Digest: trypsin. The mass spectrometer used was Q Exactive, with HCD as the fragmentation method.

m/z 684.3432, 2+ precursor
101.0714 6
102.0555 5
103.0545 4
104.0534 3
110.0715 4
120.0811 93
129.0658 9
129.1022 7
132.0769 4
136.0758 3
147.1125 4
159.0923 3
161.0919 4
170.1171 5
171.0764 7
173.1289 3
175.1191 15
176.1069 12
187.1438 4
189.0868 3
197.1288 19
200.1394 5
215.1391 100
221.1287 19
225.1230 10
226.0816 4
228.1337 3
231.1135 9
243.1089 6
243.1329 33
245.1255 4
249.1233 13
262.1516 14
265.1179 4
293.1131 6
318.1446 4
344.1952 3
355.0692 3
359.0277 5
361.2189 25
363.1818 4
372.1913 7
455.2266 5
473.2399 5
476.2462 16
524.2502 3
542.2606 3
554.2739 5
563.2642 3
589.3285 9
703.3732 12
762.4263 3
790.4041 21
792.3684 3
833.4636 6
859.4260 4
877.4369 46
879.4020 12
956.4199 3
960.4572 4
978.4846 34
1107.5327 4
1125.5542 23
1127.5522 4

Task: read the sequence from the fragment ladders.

The 2+ precursor at m/z 684.3432 corresponds to a neutral mass of 1366.672 Da.

y ions, from the C-terminus, starting at water plus a proton (19.018):
y1 175.1191: +156.1013 = R
y2 262.1516: +87.0325 = S
y3 361.2189: +99.0673 = V
y4 476.2462: +115.0273 = D
y5 589.3285: +113.0823 = L/I
y6 703.3732: +114.0447 = N
y7 790.4041: +87.0309 = S
y8 877.4369: +87.0328 = S
y9 978.4846: +101.0477 = T
y10 1125.5542: +147.0696 = F
What remains between the final y ion and the whole peptide (MH+)? 242.12 = a gap (could be E + L/I, or K + N, in either order)

Sequence with mass gaps: {242.12}FTSSNLDVSR. Mass does not tell L from I, so L stands for either.

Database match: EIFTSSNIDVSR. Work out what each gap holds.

242.12 Da is EI, whose residues add up to 242.127.
Peptide mass: 1366.673 Da (calculated).

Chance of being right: 99%
Peaks accounted for: a1+ (102.06) | imm. F (120.08) | int. TS-CO (161.09) | int. TS-H2O (171.08) | y1+ (175.12) | int. TS (189.09) | int. NI-CO (200.14) | a2+ (215.14) | int. FT-CO (221.13) | b2-H2O+ (225.12) | int. NI (228.13) | int. FT-H2O (231.11) | b2+ (243.13) | y2-NH3+ (245.13) | int. FT (249.12) | y2+ (262.15) | y3-NH3+ (344.20) | y3+ (361.22) | b3-H2O+ (372.19) | b4-H2O+ (473.24) | y4+ (476.25) | y10-H2O++ (554.27) | y5+ (589.33) | y6+ (703.37) | y7+ (790.40) | y8-H2O+ (859.43) | y8+ (877.44) | y9+ (978.48) | y10-H2O+ (1107.53) | y10+ (1125.55)